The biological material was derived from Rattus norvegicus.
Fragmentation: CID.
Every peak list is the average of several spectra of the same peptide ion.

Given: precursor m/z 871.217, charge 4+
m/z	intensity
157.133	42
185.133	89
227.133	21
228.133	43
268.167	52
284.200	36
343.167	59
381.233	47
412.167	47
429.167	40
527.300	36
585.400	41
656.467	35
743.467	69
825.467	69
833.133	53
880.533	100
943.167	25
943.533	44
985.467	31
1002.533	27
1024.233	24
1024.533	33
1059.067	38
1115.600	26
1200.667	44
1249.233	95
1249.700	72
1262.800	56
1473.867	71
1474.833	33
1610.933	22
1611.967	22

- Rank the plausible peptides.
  {"AIVQDQGC(cam)LPGLILFMDHPNPSVVHSALLALR": "99%"}

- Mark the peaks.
  a2: 157.133
b2: 185.133
int. VQ: 228.133
int. LPG: 268.167
b3: 284.200
int. VQD: 343.167
b5: 527.300
y5: 585.400
y6: 656.467
y7: 743.467
y23(3+): 833.133
y8: 880.533
y26(3+): 943.167
b9: 985.467
y18(2+): 1002.533
y28(3+): 1024.233
y19(2+): 1059.067
y20(2+): 1115.600
y22(2+): 1200.667
y23(2+): 1249.233
y12: 1262.800
y14: 1473.867
y15: 1610.933